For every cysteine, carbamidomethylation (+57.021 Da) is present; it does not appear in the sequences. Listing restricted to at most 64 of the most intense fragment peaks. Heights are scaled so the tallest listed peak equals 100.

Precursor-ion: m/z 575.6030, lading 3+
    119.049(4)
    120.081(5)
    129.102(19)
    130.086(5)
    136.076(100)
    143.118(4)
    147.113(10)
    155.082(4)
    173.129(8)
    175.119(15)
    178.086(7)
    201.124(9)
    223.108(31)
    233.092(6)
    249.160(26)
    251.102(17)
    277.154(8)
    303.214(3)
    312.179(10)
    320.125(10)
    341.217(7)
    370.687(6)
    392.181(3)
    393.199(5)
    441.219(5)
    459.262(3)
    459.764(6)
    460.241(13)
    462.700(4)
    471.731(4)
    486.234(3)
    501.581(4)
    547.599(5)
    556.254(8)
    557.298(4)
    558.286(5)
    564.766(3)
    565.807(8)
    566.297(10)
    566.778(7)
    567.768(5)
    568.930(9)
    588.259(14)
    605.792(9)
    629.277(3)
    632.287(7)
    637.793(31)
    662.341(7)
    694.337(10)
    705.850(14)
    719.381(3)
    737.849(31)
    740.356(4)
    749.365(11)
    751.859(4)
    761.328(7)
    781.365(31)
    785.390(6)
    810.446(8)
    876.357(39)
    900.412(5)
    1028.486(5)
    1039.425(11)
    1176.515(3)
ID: YSSIVM(+15.99)QDTKDEHR
ID confidence: very high, 99%
Also possible: none
Modified residues: oxidation on M6
Chemical formula: C71H113N21O27S
Intensity explained: 58%
Cleavages seen: 12 of 13
Protein match: Armadillo-like helical domain-containing protein 3 (ARMH3, Q5T2E6)
Organism: Homo sapiens
Measured neutral mass: 1723.787 Da
Residues the ladder does not order: T9-K10
Fragment matches: 136.08 imm(Y), 173.13 SI-CO internal, 175.12 y1, 201.12 SI internal, 223.11 a2, 233.09 b2-H2O, 251.10 b2, 312.18 y2, 320.13 b3-H2O, 393.20 y6 2+, 441.22 y3, 556.25 y4, 588.26 y9 2+, 605.79 y10-CH4SO 2+, 629.28 y10-NH3 2+, 637.79 y10 2+, 662.34 y11-CH4SO 2+, 694.34 y11 2+, 705.85 y12-CH4SO 2+, 737.85 y12 2+, 749.37 y13-CH4SO 2+, 781.37 y13 2+, 785.39 y6, 900.41 y7, 1028.49 y8

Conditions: Source organism: Homo sapiens. Experimental condition: material: glioblastoma cell line cells. Which fragmentation method? HCD.